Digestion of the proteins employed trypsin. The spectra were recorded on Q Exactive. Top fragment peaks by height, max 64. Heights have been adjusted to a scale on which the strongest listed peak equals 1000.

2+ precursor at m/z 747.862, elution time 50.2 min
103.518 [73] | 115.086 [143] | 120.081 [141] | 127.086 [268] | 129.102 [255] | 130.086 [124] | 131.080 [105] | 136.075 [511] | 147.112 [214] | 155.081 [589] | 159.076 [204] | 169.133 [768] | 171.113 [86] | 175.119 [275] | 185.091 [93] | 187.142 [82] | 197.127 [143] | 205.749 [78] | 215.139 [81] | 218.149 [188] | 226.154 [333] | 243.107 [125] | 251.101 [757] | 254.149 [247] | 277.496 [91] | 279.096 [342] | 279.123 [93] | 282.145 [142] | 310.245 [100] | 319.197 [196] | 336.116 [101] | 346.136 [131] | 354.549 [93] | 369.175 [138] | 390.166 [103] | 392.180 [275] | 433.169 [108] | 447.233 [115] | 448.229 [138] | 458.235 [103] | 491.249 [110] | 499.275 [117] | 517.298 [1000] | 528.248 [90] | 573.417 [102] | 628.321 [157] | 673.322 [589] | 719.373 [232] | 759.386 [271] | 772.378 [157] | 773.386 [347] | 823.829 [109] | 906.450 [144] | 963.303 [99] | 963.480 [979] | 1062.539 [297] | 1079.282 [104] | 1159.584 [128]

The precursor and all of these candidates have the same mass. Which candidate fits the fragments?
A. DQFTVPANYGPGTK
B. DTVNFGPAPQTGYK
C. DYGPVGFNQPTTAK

Candidate C: DYGPVGFNQPTTAK. The b and y ions that match come to 1 for A, 1 for B and 11 for C.

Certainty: 0.99
Annotation:
147.112  y_1
218.149  y_2
319.197  y_3
517.298  y_5
759.386  y_7
906.450  y_8
963.480  y_9
1062.539  y_10
1159.584  y_11
279.096  b_2
336.116  b_3
433.169  b_4
129.102  y_1-H2O
130.086  y_1-NH3
499.275  y_5-H2O
628.321  y_6-NH3
251.101  a_2
127.086  GP-CO internal
155.081  GP internal
169.133  PV-CO internal
197.127  PV internal
243.107  NQ internal
254.149  GPV internal
120.081  Imm-F
136.075  Imm-Y